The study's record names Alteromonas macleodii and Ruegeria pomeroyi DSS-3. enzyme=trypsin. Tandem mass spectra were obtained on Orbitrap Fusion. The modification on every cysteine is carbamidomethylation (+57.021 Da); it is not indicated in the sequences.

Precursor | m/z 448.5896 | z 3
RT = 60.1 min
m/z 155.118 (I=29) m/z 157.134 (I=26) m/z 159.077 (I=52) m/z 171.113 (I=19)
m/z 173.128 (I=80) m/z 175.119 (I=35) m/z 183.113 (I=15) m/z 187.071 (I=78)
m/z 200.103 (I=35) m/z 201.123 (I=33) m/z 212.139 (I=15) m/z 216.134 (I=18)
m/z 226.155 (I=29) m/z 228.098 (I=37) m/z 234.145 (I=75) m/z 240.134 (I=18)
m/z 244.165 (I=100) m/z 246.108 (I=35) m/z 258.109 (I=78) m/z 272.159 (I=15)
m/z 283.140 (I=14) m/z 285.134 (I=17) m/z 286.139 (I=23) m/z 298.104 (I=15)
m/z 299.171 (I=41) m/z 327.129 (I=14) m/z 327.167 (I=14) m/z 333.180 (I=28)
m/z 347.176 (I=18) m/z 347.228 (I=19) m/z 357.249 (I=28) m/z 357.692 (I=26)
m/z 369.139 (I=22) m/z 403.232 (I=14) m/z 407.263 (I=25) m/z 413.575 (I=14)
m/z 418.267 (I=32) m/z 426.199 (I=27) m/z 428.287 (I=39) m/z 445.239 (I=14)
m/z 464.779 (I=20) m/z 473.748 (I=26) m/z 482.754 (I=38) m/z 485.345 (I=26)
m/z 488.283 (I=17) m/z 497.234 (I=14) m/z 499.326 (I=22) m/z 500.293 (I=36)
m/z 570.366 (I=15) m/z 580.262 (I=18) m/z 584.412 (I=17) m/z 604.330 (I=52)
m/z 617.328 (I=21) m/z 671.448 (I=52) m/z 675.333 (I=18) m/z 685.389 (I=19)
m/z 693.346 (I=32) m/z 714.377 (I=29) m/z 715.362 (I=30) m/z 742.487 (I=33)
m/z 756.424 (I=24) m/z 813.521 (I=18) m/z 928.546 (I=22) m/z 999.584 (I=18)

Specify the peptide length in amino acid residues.
14 residues.

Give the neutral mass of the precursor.
With 1.00728 as the proton mass, (m/z − 1.00728) × 3 = 1342.747 Da.

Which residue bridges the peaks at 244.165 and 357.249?
The spacing of 113.084 matches leucine or isoleucine (L/I), whose residue mass is 113.084.

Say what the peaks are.
y2	244.165
y3	357.249
y4	485.345
y5	584.412
y6	671.448
y7	742.487
y8	813.521
y8++	407.263
y9	928.546
y9++	464.779
y10	999.584
y10++	500.293
b3	246.108
y2-H2O	226.155
b3-H2O	228.098
b4-H2O	327.167
int ADA	258.109
int TVA	272.159
int VAD	286.139
int SVKL	428.287

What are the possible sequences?
SGTVADAASVKLPK (confidence 99%)
Looks chimeric with: FAHHSLLTGPQGEALSK, charge 4, m/z 448.99; its peaks: y2 234.145, y3 347.228, y4 418.267, b5 580.262, y6 604.330, b6 693.346